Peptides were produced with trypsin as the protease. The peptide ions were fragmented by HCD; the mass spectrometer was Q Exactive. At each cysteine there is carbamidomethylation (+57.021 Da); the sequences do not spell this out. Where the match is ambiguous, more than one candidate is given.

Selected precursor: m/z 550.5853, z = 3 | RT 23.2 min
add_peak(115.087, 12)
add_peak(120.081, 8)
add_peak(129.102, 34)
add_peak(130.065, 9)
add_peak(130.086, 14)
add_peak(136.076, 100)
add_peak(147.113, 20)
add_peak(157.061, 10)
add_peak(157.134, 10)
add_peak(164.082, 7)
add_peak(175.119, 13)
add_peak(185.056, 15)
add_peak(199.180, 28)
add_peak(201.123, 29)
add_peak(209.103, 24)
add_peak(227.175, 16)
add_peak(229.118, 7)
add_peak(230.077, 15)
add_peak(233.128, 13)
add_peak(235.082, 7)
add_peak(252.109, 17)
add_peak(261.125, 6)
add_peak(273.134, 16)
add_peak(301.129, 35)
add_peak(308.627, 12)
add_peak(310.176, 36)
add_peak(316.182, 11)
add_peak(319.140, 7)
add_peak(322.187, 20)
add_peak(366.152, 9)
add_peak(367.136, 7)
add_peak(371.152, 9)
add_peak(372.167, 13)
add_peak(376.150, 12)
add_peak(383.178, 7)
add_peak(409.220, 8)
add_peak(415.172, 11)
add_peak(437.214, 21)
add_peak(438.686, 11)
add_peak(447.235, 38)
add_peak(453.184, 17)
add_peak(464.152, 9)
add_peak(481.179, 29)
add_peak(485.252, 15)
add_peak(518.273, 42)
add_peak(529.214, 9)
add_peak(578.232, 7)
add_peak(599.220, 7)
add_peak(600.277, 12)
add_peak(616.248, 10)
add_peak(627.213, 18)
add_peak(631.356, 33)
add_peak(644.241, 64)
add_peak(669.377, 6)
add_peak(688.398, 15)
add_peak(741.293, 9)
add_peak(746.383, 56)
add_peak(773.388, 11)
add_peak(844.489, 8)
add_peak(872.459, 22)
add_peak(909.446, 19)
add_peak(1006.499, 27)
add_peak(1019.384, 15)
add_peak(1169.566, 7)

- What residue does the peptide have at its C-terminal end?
  Lysine (K)

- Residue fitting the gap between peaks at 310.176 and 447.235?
  That is a gap of 137.059, so it matches histidine (H) (residue mass 137.059).

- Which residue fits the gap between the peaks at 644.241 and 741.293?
  Taking the difference yields 97.052, in agreement with proline (P), residue mass 97.053.

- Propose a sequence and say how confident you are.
  - DNNHYPYDLAHYK [98%]

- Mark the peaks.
  y1-H2O+ 129.102
y1-NH3+ 130.086
imm(Y) 136.076
y1+ 147.113
DL-CO internal 201.123
AH internal 209.103
DL internal 229.118
b2+ 230.077
YP-CO internal 233.128
NH internal 252.109
YP internal 261.125
HY-CO internal 273.134
HY internal 301.129
y2+ 310.176
y5++ 316.182
LAH internal 322.187
NNH internal 366.152
b6++ 371.152
AHY internal 372.167
PYD internal 376.150
NHY internal 415.172
DLAH internal 437.214
y3+ 447.235
a4+ 453.184
b4-NH3+ 464.152
b4+ 481.179
LAHY internal 485.252
y4+ 518.273
NNHY internal 529.214
a5+ 616.248
b5-NH3+ 627.213
y5+ 631.356
b5+ 644.241
b6+ 741.293
y6+ 746.383
y7+ 909.446
y8+ 1006.499
b8+ 1019.384
y9+ 1169.566

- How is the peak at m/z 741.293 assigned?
  m/z 741.293 is identified as b6+, representing the first 6 residues (DNNHYP), charge 1+.

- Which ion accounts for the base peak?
  m/z 136.076 corresponds to imm(Y), i.e. the immonium ion of tyrosine.